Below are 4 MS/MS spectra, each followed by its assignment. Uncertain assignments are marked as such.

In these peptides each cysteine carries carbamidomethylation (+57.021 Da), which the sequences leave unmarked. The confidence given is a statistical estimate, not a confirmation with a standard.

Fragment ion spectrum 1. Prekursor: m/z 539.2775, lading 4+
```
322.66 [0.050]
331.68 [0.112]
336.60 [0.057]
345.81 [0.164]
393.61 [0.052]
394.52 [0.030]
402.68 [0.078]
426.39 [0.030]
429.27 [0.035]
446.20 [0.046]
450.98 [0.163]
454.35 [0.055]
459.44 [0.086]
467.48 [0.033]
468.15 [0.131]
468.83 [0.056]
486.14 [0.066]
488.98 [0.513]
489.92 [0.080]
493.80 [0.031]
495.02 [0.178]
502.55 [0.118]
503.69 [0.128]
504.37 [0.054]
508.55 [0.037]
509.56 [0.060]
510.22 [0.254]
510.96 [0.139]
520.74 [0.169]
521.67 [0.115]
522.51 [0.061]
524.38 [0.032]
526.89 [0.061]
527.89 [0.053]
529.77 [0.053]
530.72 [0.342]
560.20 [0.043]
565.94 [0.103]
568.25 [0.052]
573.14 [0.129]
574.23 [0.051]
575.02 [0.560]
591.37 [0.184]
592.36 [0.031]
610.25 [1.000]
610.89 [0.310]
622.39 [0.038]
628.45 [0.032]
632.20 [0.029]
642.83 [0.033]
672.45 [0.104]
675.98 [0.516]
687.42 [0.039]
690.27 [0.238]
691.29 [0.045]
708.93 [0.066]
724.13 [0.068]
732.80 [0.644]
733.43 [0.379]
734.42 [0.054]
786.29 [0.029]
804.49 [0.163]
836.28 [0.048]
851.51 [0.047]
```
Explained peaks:
610.89	y10^2+
732.80	y12^2+ +LM
488.98	y12^3+
690.27	b6
345.81	b6^2+
503.69	b9^2+ +LMA
691.29	b6 isotope
Possible identities:
* YNISDPLMALQRDFETLK (confidence 0.90)

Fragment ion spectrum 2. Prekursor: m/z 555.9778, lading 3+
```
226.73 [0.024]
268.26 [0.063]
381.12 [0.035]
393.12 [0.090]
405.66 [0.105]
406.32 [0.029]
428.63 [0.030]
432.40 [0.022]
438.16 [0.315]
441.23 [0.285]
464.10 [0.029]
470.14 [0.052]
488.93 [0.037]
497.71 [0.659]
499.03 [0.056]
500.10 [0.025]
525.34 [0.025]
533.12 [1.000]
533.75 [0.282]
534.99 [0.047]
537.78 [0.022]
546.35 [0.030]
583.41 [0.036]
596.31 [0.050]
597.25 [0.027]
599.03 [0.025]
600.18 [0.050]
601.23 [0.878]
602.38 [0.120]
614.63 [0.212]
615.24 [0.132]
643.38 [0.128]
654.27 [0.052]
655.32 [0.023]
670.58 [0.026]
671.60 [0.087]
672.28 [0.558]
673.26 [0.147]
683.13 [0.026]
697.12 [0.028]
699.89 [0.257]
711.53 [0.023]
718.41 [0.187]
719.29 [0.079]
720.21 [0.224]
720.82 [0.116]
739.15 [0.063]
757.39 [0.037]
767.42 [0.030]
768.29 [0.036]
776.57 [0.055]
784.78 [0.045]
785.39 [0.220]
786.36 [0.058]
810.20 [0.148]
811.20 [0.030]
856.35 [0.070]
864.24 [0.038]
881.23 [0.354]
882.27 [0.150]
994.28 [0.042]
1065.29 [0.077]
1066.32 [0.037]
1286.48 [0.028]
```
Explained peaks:
438.16	y4
881.23	y8
497.71	y9^2+ +L
672.28	b6
785.39	b7 +L
393.12	b7^2+
614.63	b11^2+
441.23	y8^2+ or b8-18^2+
673.26	b6 isotope
786.36	b7 isotope
882.27	y8 isotope
Possible identities:
* RSEVVTLNVTEPPPK (confidence 0.85)

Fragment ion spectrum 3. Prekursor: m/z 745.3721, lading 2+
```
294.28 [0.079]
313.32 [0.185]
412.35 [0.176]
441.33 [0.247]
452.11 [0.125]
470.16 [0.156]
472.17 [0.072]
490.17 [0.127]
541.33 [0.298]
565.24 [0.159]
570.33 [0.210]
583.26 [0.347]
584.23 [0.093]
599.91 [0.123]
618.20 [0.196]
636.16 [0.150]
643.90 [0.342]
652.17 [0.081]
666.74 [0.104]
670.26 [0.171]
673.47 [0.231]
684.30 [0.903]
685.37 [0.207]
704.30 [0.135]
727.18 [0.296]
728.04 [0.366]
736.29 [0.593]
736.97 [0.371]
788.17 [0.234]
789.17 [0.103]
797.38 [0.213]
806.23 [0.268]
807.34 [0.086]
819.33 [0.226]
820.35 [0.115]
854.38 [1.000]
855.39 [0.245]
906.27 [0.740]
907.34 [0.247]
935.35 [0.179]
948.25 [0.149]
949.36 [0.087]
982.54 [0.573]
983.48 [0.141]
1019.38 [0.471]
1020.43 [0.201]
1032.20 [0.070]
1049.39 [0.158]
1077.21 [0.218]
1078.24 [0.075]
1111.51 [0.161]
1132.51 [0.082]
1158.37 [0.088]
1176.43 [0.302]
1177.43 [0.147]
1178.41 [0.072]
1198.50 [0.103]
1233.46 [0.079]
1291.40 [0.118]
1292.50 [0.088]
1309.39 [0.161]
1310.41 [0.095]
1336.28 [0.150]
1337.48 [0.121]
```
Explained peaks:
570.33	y4
583.26	b5
1049.39	b9
294.28	y2-18
819.33	y6-17
565.24	b5-18
441.33	y3 or a4
736.29	parent-18^2+
584.23	b5 isotope
820.35	y6-17 isotope
Possible identities:
* EIILNAHEEEHR (confidence 0.85)
* EIINLAHEEEHR (confidence 0.05)

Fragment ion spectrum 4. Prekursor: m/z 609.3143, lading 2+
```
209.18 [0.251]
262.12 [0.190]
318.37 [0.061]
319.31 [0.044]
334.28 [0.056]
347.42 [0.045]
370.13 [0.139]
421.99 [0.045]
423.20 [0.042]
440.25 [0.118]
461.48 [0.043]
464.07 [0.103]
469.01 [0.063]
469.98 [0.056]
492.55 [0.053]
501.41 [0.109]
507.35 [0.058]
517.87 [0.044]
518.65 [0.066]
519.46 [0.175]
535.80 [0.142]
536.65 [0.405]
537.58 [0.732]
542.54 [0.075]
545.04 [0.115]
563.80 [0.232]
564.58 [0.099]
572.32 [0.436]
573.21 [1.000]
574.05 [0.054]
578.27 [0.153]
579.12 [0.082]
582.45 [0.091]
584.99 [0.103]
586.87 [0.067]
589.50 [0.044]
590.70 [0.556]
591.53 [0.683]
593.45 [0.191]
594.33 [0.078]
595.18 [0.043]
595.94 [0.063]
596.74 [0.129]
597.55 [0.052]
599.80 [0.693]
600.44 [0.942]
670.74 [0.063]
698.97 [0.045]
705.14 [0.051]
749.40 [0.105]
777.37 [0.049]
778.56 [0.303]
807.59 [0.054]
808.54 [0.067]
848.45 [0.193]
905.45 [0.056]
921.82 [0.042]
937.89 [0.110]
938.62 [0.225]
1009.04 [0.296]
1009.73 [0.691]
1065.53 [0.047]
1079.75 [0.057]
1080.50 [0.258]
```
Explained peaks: -
Possible identities: unknown

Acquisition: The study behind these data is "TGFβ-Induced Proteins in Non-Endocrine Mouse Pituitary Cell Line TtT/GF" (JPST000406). Sample from Mus musculus. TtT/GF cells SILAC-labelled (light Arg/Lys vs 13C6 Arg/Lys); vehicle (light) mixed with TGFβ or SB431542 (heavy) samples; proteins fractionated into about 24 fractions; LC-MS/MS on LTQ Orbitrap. The protease here was trypsin. The peptides were measured on LTQ Orbitrap. Low-resolution MS/MS; allow 0.5 m/z on fragment masses.